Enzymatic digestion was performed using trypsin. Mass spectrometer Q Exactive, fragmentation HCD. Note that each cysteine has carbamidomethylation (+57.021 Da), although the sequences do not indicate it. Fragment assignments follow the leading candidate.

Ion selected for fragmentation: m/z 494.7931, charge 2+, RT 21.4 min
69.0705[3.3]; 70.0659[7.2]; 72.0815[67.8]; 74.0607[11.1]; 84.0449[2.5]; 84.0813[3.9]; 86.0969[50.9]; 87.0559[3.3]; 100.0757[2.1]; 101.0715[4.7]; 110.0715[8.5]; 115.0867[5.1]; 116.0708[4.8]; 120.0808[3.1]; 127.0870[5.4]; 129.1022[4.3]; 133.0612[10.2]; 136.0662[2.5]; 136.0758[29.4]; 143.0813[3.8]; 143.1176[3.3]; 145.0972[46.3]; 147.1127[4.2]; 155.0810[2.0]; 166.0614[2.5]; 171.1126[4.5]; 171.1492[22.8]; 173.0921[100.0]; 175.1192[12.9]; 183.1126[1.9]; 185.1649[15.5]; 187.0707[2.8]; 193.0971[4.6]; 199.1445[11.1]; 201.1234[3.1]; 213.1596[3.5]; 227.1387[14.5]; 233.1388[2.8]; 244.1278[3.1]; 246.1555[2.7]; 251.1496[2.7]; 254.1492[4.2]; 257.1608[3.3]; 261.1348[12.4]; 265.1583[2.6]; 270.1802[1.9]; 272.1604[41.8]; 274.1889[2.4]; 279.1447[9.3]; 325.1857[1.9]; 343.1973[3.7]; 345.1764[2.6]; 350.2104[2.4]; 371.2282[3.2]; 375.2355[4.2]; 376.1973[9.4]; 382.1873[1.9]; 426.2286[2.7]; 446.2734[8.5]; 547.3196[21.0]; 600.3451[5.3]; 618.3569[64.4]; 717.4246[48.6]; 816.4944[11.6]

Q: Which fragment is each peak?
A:
* 173.0921 = b2+
* 72.0815 = imm(V)
* 618.3569 = y6+
* 717.4246 = y7+
* 145.0972 = a2+
* 272.1604 = b3+
* 171.1492 = internal VV-CO
* 547.3196 = y5+
* 175.1192 = y1+
* 816.4944 = y8+
* 199.1445 = internal VV
* 74.0607 = a1+
* 446.2734 = y4+
* 600.3451 = y6-H2O+
* 171.1126 = internal AV
* 254.1492 = b3-H2O+
* 375.2355 = y3+
* 343.1973 = internal VATA
* 257.1608 = y2-NH3+
* 143.1176 = internal AV-CO
* 371.2282 = b4+
* 201.1234 = internal TV
* 244.1278 = internal ATA
* 345.1764 = internal ATAT
* 265.1583 = y5-H2O++
* 350.2104 = y7-H2O++
* 274.1889 = y2+
* 155.0810 = b2-H2O+
* 183.1126 = internal TV-H2O
* 270.1802 = internal AVV

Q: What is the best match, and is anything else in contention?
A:
1. TAVVATATVR (confidence 99%)

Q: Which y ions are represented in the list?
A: y1, y2, y3, y4, y5, y6, y7 and y8.